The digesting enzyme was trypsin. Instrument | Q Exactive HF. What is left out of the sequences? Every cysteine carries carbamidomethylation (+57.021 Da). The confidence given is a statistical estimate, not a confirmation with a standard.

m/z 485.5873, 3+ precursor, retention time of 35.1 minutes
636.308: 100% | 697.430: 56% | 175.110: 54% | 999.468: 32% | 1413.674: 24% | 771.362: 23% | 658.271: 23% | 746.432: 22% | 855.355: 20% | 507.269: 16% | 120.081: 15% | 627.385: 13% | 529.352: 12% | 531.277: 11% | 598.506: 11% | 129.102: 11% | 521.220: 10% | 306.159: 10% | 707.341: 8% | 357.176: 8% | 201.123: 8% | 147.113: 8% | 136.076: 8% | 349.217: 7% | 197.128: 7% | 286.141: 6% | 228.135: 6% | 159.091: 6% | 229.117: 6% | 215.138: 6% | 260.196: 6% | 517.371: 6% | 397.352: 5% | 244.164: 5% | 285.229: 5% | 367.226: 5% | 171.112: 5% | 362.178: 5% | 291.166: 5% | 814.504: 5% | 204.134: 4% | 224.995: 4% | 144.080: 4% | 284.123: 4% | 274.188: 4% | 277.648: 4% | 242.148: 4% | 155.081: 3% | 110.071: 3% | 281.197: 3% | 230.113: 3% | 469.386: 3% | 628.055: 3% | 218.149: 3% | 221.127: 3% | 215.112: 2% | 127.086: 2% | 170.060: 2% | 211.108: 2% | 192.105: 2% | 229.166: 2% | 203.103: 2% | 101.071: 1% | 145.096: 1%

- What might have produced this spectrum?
  1) LTAGLDLLHDDSGK: high

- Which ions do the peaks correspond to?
  999.468 [y9], 771.362 [y7], 658.271 [y6], 129.102 [y1-H2O], 521.220 [y5], 147.113 [y1], 197.128 [b2-H2O], 215.138 [b2], 291.166 [y3], 204.134 [y2], 110.071 [imm. H]

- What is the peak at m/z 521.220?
  What appears at m/z 521.220 is y5, namely the last 5 residues (DDSGK), charge 1+.

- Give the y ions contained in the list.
  y1, y2, y3, y5, y6, y7 and y9.

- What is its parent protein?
  Uncharacterized protein (CHLRE_04g217933v5, A0A2K3DTG8), residues 315 to 328.